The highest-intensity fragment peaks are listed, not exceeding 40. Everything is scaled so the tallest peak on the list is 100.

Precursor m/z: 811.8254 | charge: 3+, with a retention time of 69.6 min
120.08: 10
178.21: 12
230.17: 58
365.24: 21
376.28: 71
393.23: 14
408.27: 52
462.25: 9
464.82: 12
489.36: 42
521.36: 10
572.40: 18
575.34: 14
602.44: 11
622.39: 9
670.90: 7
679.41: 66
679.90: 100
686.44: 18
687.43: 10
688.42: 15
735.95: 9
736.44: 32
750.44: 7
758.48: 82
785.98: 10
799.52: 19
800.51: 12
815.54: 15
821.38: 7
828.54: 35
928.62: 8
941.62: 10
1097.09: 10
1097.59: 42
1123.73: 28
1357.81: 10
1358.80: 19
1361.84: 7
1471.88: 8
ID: [+229.1629]-K[+229.1629]LDILSN[+0.9840]DLVINM[+15.9949]LK[+229.1629] (very likely)
Chemical formula: C101[13C]12H196N21[15N]3O31S; Calculated mass: 2432.4533 Da; Error: +0.5 ppm; Bond coverage: 10 of 14; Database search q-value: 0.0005
Annotation: 230.17: tag ion, 376.28: y1, 408.27: b3^2, 464.82: b4^2, 489.36: y2, 521.36: b5^2, 572.40: y3-CH4SO, 622.39: b7^2, 670.90: b8-H2O^2, 679.90: b8^2, 686.44: y4-CH4SO, 736.44: b9^2, 750.44: y4, 785.98: b10^2, 799.52: y5-CH4SO, 815.54: b3, 928.62: b4, 1358.80: b8, 1471.88: b9

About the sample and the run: The sample material stems from Mus musculus. Experimental condition: run type: fraction series; material: liver; genotype: Hlcs floxed; time: 24 h fasted; tmt mix: eGFP-injected control and iCre-injected Hlcs liver knockout; fraction: 12. Enzymatic digestion was performed using trypsin. Peptides were fragmented with HCD and the spectra were recorded on Orbitrap Fusion Lumos.